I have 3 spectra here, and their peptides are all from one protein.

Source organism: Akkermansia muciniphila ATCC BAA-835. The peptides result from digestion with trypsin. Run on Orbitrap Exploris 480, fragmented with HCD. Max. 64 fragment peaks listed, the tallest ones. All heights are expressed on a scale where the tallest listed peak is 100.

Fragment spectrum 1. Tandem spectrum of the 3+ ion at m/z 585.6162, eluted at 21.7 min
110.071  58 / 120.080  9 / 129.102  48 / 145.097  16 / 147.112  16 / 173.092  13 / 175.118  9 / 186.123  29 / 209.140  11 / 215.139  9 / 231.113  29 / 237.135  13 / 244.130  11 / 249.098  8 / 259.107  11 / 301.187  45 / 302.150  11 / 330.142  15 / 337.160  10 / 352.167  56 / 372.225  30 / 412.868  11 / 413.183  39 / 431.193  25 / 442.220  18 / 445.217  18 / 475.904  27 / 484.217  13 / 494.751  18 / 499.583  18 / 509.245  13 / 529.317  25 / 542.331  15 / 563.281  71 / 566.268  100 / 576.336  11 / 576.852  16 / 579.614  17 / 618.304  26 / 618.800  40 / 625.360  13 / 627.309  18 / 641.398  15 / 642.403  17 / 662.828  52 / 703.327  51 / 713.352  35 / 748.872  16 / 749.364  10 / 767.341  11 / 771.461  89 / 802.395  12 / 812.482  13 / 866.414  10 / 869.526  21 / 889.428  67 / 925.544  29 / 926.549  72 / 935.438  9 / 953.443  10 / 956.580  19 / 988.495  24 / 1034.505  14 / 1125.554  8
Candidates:
1) [Gln->pyro-Glu]-QFATAQHVSVHGYNGR (0.99)
Ion assignments:
110.07	immonium H
120.08	immonium F
145.10	internal AT-CO
173.09	internal AT
175.12	y1
209.14	internal HV-CO
231.11	a2
237.14	internal HV
259.11	b2
302.15	a3
330.14	b3
337.16	internal AQH
352.17	y6^2+
413.18	b4-H2O
431.19	b4
445.22	y8^2+
475.90	y13^3+
484.22	b5-H2O
494.75	y9^2+
499.58	y14^3+
509.25	y4
563.28	y10^2+
566.27	y5
579.61	parent-H2O^3+
618.30	y11-H2O^2+
618.80	y11-NH3^2+
627.31	y11^2+
662.83	y12^2+
703.33	y6
713.35	y13^2+
748.87	y14^2+
767.34	b7
802.40	y7
866.41	b8
889.43	y8
935.44	b9-H2O
953.44	b9
988.50	y9
1034.51	b10-H2O
1125.55	y10
Likely interfering peptide: SGVGGGLVAVAPGK, charge 2, m/z 584.84; its peaks: y1 147.11, b3 244.13, y3 301.19, y4 372.23, y6 542.33, y7 641.40, y11 925.54

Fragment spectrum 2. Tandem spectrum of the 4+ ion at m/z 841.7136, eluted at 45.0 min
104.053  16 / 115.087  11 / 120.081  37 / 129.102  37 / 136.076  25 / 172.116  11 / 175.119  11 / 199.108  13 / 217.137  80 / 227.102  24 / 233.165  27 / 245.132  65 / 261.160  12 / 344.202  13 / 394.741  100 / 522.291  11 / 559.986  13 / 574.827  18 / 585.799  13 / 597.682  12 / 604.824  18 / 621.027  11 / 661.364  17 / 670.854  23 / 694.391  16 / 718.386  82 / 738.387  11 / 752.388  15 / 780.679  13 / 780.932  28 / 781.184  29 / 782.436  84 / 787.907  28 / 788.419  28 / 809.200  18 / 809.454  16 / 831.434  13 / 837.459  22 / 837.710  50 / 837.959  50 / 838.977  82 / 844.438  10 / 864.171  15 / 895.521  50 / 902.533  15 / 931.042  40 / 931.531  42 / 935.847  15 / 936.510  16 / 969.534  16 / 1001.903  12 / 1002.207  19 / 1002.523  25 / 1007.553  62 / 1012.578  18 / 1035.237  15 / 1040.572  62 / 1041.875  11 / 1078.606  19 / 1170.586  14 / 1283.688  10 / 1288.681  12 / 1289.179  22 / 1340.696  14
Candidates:
1) MLVNTTDRAPALGYAILKNLAYADGLRVSTR (0.99)
Ion assignments:
104.05	immonium M
136.08	immonium Y
175.12	y1
217.14	a2
245.13	b2
344.20	b3
394.74	y7^2+
585.80	b11^2+
604.82	y11^2+
621.03	y17^3+
661.36	y12^2+
670.85	b13^2+
694.39	y19^3+
718.39	y13^2+
752.39	b14^2+
780.68	y29^4+
780.93	y29^4+ isotope
781.18	y29^4+ 2nd isotope
782.44	y14^2+
787.91	b15^2+
837.46	parent-NH3^4+
837.71	parent-NH3^4+ isotope
837.96	parent-NH3^4+ 2nd isotope
838.98	y15^2+
844.44	b16^2+
895.52	y16^2+
931.04	y17^2+
935.85	y26^3+
969.53	y27^3+
1007.55	y28^3+
1012.58	y18^2+
1040.57	y29^3+
1078.61	b20^2+
1170.59	b11
1283.69	b12
1288.68	b24^2+
1289.18	b24^2+ isotope
1340.70	b13

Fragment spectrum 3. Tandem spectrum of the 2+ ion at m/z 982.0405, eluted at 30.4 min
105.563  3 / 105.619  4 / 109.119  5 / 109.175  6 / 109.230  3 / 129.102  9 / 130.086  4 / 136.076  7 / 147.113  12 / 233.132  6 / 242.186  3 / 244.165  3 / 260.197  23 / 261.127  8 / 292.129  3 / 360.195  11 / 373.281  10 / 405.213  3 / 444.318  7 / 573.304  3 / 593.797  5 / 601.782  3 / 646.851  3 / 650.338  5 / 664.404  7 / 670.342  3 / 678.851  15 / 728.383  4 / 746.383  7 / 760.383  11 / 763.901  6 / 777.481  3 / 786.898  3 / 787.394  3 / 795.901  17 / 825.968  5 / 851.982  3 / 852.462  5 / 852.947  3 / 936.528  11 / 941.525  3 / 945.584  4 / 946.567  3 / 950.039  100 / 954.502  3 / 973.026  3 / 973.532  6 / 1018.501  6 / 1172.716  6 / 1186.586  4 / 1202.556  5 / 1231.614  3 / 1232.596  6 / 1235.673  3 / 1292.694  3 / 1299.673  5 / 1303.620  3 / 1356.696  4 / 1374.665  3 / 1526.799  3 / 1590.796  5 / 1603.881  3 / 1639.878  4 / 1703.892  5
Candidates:
1) M[Oxidation]LVNTTDRAPALGYAILK (0.99)
Ion assignments:
129.10	y1-H2O
130.09	y1-NH3
136.08	immonium Y
147.11	y1
233.13	a2
242.19	y2-H2O
260.20	y2
261.13	b2
292.13	internal GYA
360.20	b3
373.28	y3
405.21	internal ALGY
444.32	y4
573.30	internal PALGYA
593.80	b11^2+
650.34	b12^2+
664.40	y6
670.34	b13-NH3^2+
678.85	b13^2+
760.38	b14^2+
777.48	y7
786.90	b15-H2O^2+
787.39	b15-NH3^2+
795.90	b15^2+
851.98	y16^2+
945.58	y9
950.04	parent-CH4SO^2+
954.50	b9-CH4SO
973.03	parent-H2O^2+
973.53	parent-NH3^2+
1018.50	b9
1172.72	y11
1186.59	b11
1235.67	b12-CH4SO
1292.69	b13-CH4SO
1299.67	b12
1356.70	b13
1526.80	b15-CH4SO
1590.80	b15
1603.88	y15
1639.88	b16-CH4SO
1703.89	b16

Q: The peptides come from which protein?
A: Uncharacterized protein (Amuc_1656, B2UM31).

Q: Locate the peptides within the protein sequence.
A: QFATAQHVSVHGYNGR (52-67), MLVNTTDRAPALGYAILK (150-167), MLVNTTDRAPALGYAILKNLAYADGLRVSTR (150-180).

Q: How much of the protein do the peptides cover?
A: covered=47; length=263 residues; coverage=18%